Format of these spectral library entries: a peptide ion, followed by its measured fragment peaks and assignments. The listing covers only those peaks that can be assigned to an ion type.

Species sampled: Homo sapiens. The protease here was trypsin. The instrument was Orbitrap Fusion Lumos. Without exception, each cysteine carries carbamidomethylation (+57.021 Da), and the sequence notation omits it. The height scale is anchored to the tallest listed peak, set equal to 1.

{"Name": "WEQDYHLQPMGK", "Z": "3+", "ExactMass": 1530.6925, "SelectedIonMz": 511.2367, "masses": [129.102,130.086,136.075,147.112,159.091,186.123,204.133,286.120,288.132,301.129,316.130,335.174,405.718,414.211,432.227,487.250,505.563,542.185,542.271,543.265,560.290,599.785,600.281,608.794,664.307,673.358,810.422,1083.461,1088.522], "heights": [0.28,0.14,0.22,0.15,1.00,0.12,0.42,0.09,0.08,0.13,0.15,0.15,0.23,0.09,0.95,0.26,0.26,0.09,0.15,0.22,0.09,0.15,0.34,0.12,0.27,0.22,0.16,0.07,0.10], "ann": ["y1-H2O","y1-NH3","imm. Y","y1","imm. W","y2-H2O","y2","int. PMG","a2","int. YH","b2","y3","y7 2+","int. YHL","y4","y8 2+","prec-NH3 3+","b4-NH3","int. YHLQ","y5-NH3","y5","y10-H2O 2+","y10-NH3 2+","y10 2+","y11-H2O 2+","y6","y7","b8-NH3","y9"]}
Probability correct: 99%

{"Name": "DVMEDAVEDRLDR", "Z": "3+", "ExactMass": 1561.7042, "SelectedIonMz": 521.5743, "masses": [158.092,175.119,187.108,215.103,233.095,261.092,280.170,337.684,487.259,544.773,600.288,609.295,674.816,786.382], "heights": [0.03,0.35,0.88,0.15,0.05,0.04,0.05,0.04,0.25,0.28,0.10,0.44,1.00,0.06], "ann": ["y1-NH3","y1","a2","b2","int. ME-CO","int. ME","y4 2+","y5 2+","y8 2+","y9 2+","y10-H2O 2+","y10 2+","y11 2+","y6-NH3"]}
Probability correct: 99%

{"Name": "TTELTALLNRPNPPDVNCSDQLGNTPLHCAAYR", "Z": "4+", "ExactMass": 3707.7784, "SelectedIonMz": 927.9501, "masses": [175.107,185.091,203.102,215.138,231.097,314.134,332.144,389.175,409.216,445.230,480.256,494.244,544.769,599.304,630.300,640.286,654.355,742.362,750.866,777.345,795.692,796.025,956.100,956.441,987.481,993.799,994.133,1031.497,1038.470,1055.180,1055.511,1088.533,1193.030,1193.535,1202.566,1203.575,1259.590,1324.717,1372.676,1483.703], "heights": [0.21,0.56,0.40,0.13,0.13,0.70,0.40,0.14,0.17,0.13,0.15,0.34,0.12,0.19,0.13,0.32,0.16,0.20,0.14,0.26,0.17,0.29,0.12,0.27,1.00,0.17,0.42,0.19,0.15,0.19,0.52,0.25,0.14,0.27,0.15,0.15,0.75,0.23,0.17,0.12], "ann": ["a2","b2-H2O","b2","int. LT","int. TE","b3-H2O","b3","y6 2+","y3","b4","y4","y8 2+","y9 2+","b6-H2O","y11 2+","y5","b12-NH3 2+","y13-NH3 2+","y13 2+","y6","y21 3+","y21 3+ isotope","y25 3+","y25 3+ isotope","y8","y26 3+","y26 3+ isotope","y27 3+","y18 2+","y28 3+","y28 3+ isotope","y9","y21 2+","y21 2+ isotope","y10","y10 isotope","y11","b12","y12","y13-NH3"]}
Probability correct: 99%

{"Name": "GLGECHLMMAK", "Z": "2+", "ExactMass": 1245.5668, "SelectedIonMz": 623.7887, "masses": [129.101,130.085,143.117,147.112,171.112,218.149,480.231,538.736,593.311,730.364,767.350,890.389,1001.446,1076.471], "heights": [1.00,0.27,0.37,0.45,0.16,0.10,0.08,0.20,0.09,0.08,0.09,0.10,0.10,0.27], "ann": ["y1-H2O","y1-NH3","a2","y1","b2","y2","y4","y9 2+","y5","y6","b7","y7","y8-H2O","y9"]}
Probability correct: 99%

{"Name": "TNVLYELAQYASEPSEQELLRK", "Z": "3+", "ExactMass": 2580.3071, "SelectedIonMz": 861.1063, "masses": [185.091,188.102,198.087,199.073,200.103,216.097,243.134,249.159,277.155,287.171,292.128,293.113,303.212,315.166,406.198,428.249,477.234,529.382,574.288,775.397,786.476,839.416,874.945,875.447,931.490,996.011,1077.536,1078.039,1082.591,1099.609,1134.086,1228.649,1315.681,1386.719,1549.780,1660.814,1677.835,1748.895], "heights": [0.03,0.07,0.04,0.05,0.11,1.00,0.04,0.04,0.07,0.06,0.05,0.13,0.05,0.45,0.16,0.07,0.06,0.07,0.04,0.07,0.06,0.06,0.08,0.11,0.08,0.12,0.12,0.18,0.04,0.81,0.07,0.16,0.39,0.40,0.36,0.04,0.11,0.07], "ann": ["int. PS","a2","b2-H2O","b2-NH3","int. AQ","b2","int. EL","int. LY-CO","int. LY","a3","int. QY","int. YE","y2","b3","int. LYE","b4","int. YELA","y4","b5-NH3","y13 2+","y6","y14 2+","y15 2+","y15 2+ isotope","y16 2+","y17 2+","y18 2+","y18 2+ isotope","y9-NH3","y9","y19 2+","y10","y11","y12","y13","y14-NH3","y14","y15"]}
Probability correct: 99%